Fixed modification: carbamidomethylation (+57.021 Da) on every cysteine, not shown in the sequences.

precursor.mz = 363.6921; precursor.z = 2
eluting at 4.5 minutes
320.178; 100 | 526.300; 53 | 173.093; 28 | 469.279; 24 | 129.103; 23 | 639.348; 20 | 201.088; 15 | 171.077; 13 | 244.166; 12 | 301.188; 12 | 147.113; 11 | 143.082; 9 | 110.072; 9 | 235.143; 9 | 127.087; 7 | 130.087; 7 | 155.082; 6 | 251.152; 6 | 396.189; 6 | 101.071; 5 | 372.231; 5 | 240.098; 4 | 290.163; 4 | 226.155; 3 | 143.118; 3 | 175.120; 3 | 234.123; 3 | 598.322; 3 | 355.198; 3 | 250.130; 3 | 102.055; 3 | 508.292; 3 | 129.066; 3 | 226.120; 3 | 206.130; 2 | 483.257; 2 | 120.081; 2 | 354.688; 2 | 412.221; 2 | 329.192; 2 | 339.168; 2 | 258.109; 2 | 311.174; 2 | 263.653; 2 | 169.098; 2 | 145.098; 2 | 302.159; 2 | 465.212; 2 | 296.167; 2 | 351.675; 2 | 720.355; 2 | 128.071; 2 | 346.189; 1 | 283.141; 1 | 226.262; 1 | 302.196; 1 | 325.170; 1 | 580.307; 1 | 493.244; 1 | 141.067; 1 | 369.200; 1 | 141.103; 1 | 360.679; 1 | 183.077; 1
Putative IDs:
1) EAGAPGPK 80%
2) EAGPAGPK 15%
The peaks leave doubt about the order of one residue pair.
Measured neutral mass: 725.370 Da
Peak annotations (best match): {"102.055": "a1", "129.103": "y1-H2O", "130.087": "y1-NH3", "147.113": "y1", "173.093": "a2", "183.077": "b2-H2O", "201.088": "b2", "226.120": "internal GAP", "226.155": "y2-H2O", "235.143": "y5(2+)", "240.098": "b3-H2O", "244.166": "y2", "258.109": "b3", "263.653": "y6(2+)", "283.141": "internal GAPG", "301.188": "y3", "354.688": "parent-H2O(2+)", "465.212": "b6-H2O", "469.279": "y5", "526.300": "y6", "580.307": "y7-NH3"}

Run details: Digestion: trypsin. Acquisition instrument: Orbitrap Exploris 480.